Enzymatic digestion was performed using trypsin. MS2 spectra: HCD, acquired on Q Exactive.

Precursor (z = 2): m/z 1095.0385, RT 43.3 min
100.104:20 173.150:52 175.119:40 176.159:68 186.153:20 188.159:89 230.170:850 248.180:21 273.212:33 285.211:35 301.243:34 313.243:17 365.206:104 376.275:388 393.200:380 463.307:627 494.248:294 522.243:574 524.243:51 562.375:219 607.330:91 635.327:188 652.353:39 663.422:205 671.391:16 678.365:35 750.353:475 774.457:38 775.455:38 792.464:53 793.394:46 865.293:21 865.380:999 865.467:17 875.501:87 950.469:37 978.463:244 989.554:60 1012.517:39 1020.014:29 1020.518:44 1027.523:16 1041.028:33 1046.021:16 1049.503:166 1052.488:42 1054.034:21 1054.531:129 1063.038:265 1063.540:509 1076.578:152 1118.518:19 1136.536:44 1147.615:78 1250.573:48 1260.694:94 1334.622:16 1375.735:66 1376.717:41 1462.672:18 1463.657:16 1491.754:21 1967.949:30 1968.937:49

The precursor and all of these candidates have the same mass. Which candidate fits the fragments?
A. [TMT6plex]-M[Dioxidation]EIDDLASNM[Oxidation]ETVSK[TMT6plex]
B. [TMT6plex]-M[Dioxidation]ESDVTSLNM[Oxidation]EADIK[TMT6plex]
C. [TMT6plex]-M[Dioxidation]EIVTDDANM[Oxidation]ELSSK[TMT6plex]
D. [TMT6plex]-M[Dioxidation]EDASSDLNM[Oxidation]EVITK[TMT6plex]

Option A.

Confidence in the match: 0.90
Labelled peaks: 230.170 tag ion, 365.206 a1, 376.275 y1, 393.200 b1, 463.307 y2, 494.248 a2, 522.243 b2, 562.375 y3, 607.330 a3, 635.327 b3, 663.422 y4, 750.353 b4, 774.457 y5-18, 792.464 y5, 865.380 b5, 875.501 y6-64, 950.469 a6, 978.463 b6, 1049.503 b7, 1063.038 p-64^2, 1063.540 p-64^2 isotope, 1076.578 y8-64, 1118.518 b8-18, 1136.536 b8, 1147.615 y9-64, 1250.573 b9, 1260.694 y10-64